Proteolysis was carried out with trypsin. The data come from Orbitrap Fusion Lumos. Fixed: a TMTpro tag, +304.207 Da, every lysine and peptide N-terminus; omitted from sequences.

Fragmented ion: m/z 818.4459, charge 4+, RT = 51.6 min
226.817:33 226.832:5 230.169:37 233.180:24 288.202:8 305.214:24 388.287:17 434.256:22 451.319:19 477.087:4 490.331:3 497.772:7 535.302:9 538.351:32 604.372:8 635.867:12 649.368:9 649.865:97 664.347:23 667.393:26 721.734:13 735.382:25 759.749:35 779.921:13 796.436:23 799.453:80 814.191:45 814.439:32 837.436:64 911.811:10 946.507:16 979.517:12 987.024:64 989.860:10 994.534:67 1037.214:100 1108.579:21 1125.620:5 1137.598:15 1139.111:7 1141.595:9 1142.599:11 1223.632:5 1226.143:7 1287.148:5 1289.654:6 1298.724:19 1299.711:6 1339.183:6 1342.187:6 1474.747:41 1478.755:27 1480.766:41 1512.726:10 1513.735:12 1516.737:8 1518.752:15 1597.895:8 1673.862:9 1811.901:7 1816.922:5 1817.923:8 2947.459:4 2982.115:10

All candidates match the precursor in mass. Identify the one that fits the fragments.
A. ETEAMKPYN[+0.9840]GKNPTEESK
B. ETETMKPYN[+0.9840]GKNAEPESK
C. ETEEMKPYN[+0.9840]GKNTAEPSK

Option A. The matched b and y ions number 24 for A, 8 for B and 7 for C.

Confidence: 0.99
Annotation: {"cleaved tag": 305.214, "b1": 434.256, "y1": 451.319, "internal GK": 490.331, "y6 2+": 497.772, "b2": 535.302, "y2": 538.351, "internal GKN": 604.372, "b6 2+": 649.865, "b3": 664.347, "y3": 667.393, "b11 3+": 721.734, "b4": 735.382, "b12 3+": 759.749, "b8 2+": 779.921, "y4": 796.436, "y9 2+": 799.453, "precursor-NH3 4+": 814.191, "precursor-NH3 4+ iso1": 814.439, "b9 2+": 837.436, "b16 3+": 911.811, "y17 3+": 946.507, "internal PYN[+0.9840]GKN": 979.517, "y12 2+": 987.024, "y6": 994.534, "y7": 1108.579, "b12 2+": 1139.111, "b6": 1298.724, "y9": 1597.895, "b9": 1673.862}